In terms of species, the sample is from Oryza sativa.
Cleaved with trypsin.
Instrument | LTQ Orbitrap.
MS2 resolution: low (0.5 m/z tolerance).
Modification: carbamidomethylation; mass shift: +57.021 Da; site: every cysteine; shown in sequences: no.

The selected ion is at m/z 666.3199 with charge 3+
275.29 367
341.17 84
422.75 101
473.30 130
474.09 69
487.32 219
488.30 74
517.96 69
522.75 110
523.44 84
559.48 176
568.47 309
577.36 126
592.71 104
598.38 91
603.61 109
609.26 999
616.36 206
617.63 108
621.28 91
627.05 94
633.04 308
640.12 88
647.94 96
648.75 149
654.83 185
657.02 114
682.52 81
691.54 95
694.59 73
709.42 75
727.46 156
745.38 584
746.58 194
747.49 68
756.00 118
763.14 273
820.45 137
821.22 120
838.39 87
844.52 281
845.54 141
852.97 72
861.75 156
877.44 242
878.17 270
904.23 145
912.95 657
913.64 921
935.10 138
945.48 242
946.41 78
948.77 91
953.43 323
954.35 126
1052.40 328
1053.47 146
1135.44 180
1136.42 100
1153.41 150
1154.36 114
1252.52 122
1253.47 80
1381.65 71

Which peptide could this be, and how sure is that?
{"TAANDHVEDVTVEEPDKK": "99%"}

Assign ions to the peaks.
275.29 [y2], 487.32 [y4], 616.36 [y5], 745.38 [y6], 844.52 [y7], 422.75 [y7 2+], 945.48 [y8], 522.75 [y9 2+], 694.59 [y12 2+], 763.14 [y13 2+], 877.44 [y15 2+], 912.95 [y16 2+], 609.26 [y16 3+], 948.77 [y17 2+], 633.04 [y17 3+], 709.42 [b7], 838.39 [b8], 953.43 [b9], 1052.40 [b10], 1153.41 [b11], 577.36 [b11 2+], 1252.52 [b12], 627.05 [b12 2+], 1381.65 [b13], 691.54 [b13 2+], 756.00 [b14 2+], 598.38 [y5-H2O], 727.46 [y6-H2O], 341.17 [b4-NH3], 517.96 [b10-H2O 2+], 568.47 [b11-H2O 2+], 682.52 [b13-H2O 2+], 852.97 [b16-H2O 2+], 473.30 [b5 or y8 2+], 820.45 [y14 2+ or b8-H2O], 488.30 [y4 isotope], 746.58 [y6 isotope], 845.54 [y7 isotope], 946.41 [y8 isotope], 954.35 [b9 isotope], 1053.47 [b10 isotope], 1154.36 [b11 isotope], 1253.47 [b12 isotope]